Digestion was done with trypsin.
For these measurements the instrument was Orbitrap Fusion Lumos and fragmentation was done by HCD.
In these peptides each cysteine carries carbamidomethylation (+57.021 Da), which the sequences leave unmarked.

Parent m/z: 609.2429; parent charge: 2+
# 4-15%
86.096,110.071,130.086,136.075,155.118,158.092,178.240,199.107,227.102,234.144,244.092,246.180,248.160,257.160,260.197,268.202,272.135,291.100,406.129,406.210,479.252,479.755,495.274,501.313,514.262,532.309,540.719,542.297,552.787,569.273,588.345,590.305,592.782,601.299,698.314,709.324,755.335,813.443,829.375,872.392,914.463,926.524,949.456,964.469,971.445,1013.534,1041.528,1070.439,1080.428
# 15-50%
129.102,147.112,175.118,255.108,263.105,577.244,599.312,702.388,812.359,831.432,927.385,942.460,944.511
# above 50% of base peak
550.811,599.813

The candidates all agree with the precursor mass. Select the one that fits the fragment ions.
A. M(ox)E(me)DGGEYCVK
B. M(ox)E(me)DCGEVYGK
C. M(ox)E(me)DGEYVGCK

Choose A, M(ox)E(me)DGGEYCVK. Number of matched b and y ions: 11 for A, 6 for B and 7 for C.

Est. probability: 0.90
Fragment assignments:
129.102	y1-H2O
130.086	y1-NH3
136.075	imm. Y
147.112	y1
227.102	b2-CH4SO
244.092	internal GGE
246.180	y2
263.105	a2
291.100	b2
406.129	b3
406.210	y3
569.273	y4
577.244	parent-CH4SO++
698.314	y5
755.335	y6
812.359	y7
927.385	y8
1070.439	y9